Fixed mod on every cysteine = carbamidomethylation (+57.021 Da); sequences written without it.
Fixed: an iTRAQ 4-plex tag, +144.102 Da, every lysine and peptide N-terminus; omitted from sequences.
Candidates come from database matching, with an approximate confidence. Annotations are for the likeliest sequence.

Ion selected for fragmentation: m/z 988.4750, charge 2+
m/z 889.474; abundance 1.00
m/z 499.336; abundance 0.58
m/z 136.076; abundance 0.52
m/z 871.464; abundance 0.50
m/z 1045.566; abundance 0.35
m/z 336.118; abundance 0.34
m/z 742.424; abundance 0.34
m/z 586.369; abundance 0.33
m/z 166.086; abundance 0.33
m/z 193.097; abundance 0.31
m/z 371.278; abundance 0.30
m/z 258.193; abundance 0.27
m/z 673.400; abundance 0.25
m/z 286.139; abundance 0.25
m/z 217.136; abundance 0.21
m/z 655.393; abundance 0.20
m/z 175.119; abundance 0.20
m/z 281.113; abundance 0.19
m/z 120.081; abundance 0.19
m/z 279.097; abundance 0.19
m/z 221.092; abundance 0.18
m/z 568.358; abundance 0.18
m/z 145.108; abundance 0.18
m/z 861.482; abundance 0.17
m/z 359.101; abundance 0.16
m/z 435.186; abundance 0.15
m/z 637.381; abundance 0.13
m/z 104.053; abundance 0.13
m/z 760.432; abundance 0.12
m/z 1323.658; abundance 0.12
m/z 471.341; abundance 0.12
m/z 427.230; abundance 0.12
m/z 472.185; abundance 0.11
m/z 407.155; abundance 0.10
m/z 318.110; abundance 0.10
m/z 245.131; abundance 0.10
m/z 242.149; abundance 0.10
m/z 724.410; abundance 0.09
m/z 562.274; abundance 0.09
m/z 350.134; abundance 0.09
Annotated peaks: 166.086 is y1, 281.113 is y2, 258.193 is b1, 371.278 is b2, 499.336 is b3, 586.369 is b4, 673.400 is b5, 760.432 is b6, 889.474 is b7, 1045.566 is b9, 1323.658 is b11, 568.358 is b4-H2O, 655.393 is b5-H2O, 742.424 is b6-H2O, 871.464 is b7-H2O, 471.341 is a3, 861.482 is a7, 193.097 is internal-GY-CO, 217.136 is internal-ML-CO, 221.092 is internal-GY, 242.149 is internal-LQ, 245.131 is internal-ML, 279.097 is internal-YD, 286.139 is internal-EVG, 318.110 is internal-DAM, 336.118 is internal-GYD, 350.134 is internal-YDA, 407.155 is internal-GYDA, 435.186 is internal-VGYD, 104.053 is Imm-M, 120.081 is Imm-F, 136.076 is Imm-Y, 145.108 is cleaved tag
Peptide candidates: {"ILQSSSEVGYDAMLGDF": 0.99}
Theoretical neutral mass: 1974.9366 Da; Precursor error: -0.6 ppm; Bond coverage: 11 of 16; Protein: 60 kDa heat shock protein, mitochondrial (Hspd1, P63038); Protein positions: 494-510; Taxon: Mus musculus; Precursor neutral mass: 1974.935 Da; Cleavage: one end was not made by the enzyme; Order taken from the database: V8-G9, Y10-D11, A12-G15

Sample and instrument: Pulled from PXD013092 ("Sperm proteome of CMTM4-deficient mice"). Origin (species): Mus musculus. Proteins were proteolysed with trypsin. Which instrument? Q Exactive.